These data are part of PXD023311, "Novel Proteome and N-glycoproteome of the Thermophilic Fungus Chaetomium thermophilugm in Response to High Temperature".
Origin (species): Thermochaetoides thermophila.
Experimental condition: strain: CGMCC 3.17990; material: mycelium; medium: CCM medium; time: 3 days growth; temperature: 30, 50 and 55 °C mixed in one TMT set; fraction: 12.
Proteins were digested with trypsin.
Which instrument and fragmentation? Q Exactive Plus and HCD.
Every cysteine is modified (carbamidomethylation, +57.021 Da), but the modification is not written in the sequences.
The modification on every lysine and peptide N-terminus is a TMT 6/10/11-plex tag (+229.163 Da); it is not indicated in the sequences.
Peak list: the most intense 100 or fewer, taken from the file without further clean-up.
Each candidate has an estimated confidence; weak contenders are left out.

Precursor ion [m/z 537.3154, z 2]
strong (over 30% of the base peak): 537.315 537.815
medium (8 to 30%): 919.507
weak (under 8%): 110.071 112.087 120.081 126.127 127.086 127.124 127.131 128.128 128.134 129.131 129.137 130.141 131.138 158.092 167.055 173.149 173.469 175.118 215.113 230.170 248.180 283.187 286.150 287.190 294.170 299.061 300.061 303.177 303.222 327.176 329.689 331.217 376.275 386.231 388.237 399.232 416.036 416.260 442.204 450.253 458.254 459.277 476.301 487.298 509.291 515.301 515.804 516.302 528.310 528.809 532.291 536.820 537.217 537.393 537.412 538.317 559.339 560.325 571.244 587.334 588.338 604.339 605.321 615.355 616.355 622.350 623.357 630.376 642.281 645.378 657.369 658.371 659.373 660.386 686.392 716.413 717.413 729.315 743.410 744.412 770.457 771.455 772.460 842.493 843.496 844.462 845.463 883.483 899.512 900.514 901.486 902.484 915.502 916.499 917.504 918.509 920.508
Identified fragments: [(112.087, "imm. R-NH3"), (126.127, "reporter"), (127.124, "reporter"), (127.131, "reporter"), (128.128, "reporter"), (128.134, "reporter"), (129.131, "reporter"), (129.137, "reporter"), (130.141, "reporter"), (131.138, "reporter"), (158.092, "y1-NH3"), (175.118, "y1"), (215.113, "y2-NH3"), (230.170, "intact tag"), (286.150, "y3-NH3"), (303.177, "y3"), (303.222, "a1"), (331.217, "b1"), (388.237, "b2"), (399.232, "y4-NH3"), (416.260, "y4"), (459.277, "b3"), (487.298, "y5"), (528.310, "parent-H2O^2"), (528.809, "parent-H2O^2 iso1"), (537.315, "parent^2"), (537.815, "parent^2 iso1"), (538.317, "parent^2 iso2"), (559.339, "a4"), (587.334, "b4"), (588.338, "b4 iso1"), (615.355, "y6"), (616.355, "y6 iso1"), (630.376, "a5"), (658.371, "b5"), (659.373, "b5 iso1"), (686.392, "y7"), (743.410, "y8"), (744.412, "y8 iso1"), (771.455, "b6"), (772.460, "b6 iso1"), (842.493, "b7"), (843.496, "b7 iso1"), (899.512, "b8"), (900.514, "b8 iso1")]
Putative peptide: TGAQAIAGR (high, 99%)
Molecular formula: C42[13C]4H81N14[15N]O14
Monoisotopic mass: 1072.6192 Da
Precursor error: -2.7 ppm
Share of listed intensity explained: 77%
Bonds covered: 8 of 8
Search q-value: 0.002
Protein: Small ribosomal subunit protein uS2 (RPS0, G0RYF9)
Position in protein: 96-104
Protein's organism: Chaetomium thermophilum
Specificity: one end was not made by the enzyme
Stretches of unproven order: none